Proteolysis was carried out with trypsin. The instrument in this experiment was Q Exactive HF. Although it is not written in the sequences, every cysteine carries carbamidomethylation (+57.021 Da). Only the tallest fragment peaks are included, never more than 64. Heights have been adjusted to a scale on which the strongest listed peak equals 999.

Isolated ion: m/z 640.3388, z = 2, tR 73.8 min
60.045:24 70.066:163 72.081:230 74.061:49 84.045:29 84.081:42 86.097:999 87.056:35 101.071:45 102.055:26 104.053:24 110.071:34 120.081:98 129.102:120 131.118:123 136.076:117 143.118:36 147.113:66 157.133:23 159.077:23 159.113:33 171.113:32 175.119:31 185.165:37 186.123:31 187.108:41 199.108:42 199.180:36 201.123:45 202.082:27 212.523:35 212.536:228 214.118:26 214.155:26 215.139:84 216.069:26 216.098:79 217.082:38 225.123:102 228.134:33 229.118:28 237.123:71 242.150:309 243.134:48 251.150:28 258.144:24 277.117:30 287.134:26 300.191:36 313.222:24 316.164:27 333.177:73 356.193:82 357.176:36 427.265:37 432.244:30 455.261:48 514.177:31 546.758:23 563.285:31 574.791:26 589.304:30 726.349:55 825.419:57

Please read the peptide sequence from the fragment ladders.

Precursor: m/z 640.3388; charge: 2+; neutral mass: 1278.663 Da.

Reading from the C-terminal end, the y series starts at water plus a proton (19.018):
y1 147.113: +128.095 = K
y ion 333.177: +186.064 = maybe W, or A + D, or E + G; order not shown
y ion 432.244: +99.067 = V
y ion 563.285: +131.041 = M
y ion 726.349: +163.064 = Y
y ion 825.419: +99.070 = V
Delta (MH+ - last y): 454.25 = an unassigned stretch

The b ladder begins at 1.007 (a proton) and is read from the N-terminus:
b2 242.150: +241.143 = maybe L/I + Q; order not shown
b3 356.193: +114.043 = N
b4 455.261: +99.068 = V

That gives <gap 241.143>NVVYMV<gap 186.064>K; these steps do not settle the rest.

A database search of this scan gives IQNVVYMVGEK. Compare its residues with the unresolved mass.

IQ weighs 241.143, for the gap of 241.143.
GE weighs 186.064, for the gap of 186.064.
The whole peptide comes to 1278.664 Da, against 1278.663 measured.

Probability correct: 99%
Assigned peaks: Imm-L/I 86.097, b2 242.150, Imm-V 72.081, y1-H2O 129.102, Imm-Y 136.076, b2-NH3 225.123, b3 356.193, y3 333.177, y1 147.113, y7 825.419, y6 726.349, b4 455.261, Imm-Q 101.071, Imm-K-NH3 84.081, a4 427.265, Imm-N 87.056, int NV-CO 186.123, y5 563.285, y4 432.244, Imm-E-H2O 84.045, Imm-E 102.055, int NV 214.118, y10-H2O++ 574.791, a2 214.155, Imm-M 104.053, y2-H2O 258.144